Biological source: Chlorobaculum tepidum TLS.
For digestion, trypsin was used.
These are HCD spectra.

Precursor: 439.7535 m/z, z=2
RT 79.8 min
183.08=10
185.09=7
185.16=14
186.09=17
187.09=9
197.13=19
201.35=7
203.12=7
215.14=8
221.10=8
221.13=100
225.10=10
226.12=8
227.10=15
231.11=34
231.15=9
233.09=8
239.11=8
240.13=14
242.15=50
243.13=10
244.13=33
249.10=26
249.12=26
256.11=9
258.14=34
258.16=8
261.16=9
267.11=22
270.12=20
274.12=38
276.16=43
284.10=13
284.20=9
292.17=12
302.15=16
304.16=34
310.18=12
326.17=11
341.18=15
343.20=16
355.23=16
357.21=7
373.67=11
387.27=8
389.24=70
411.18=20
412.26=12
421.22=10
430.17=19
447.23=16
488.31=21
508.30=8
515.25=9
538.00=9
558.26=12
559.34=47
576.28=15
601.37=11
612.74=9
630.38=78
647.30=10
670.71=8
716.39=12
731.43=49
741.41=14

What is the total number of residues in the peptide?
The peptide has 8 residues.

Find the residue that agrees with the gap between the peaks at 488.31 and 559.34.
The distance between the peaks is 71.03, which fits the residue mass of alanine (A), 71.04.

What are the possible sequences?
FTAAVLEK 0.99

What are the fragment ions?
215.14 = LE-CO internal, 221.13 = a2, 226.12 = TAA-H2O internal, 231.11 = b2-H2O, 242.15 = AAV internal, 243.13 = LE internal, 244.13 = TAA internal, 249.12 = b2, 258.14 = y2-H2O, 276.16 = y2, 284.20 = AVL internal, 292.17 = a3, 302.15 = b3-H2O, 343.20 = TAAV internal, 355.23 = AAVL internal, 357.21 = y7-H2O++, 389.24 = y3, 488.31 = y4, 559.34 = y5, 630.38 = y6, 731.43 = y7

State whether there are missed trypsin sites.
Missed cleavages: none.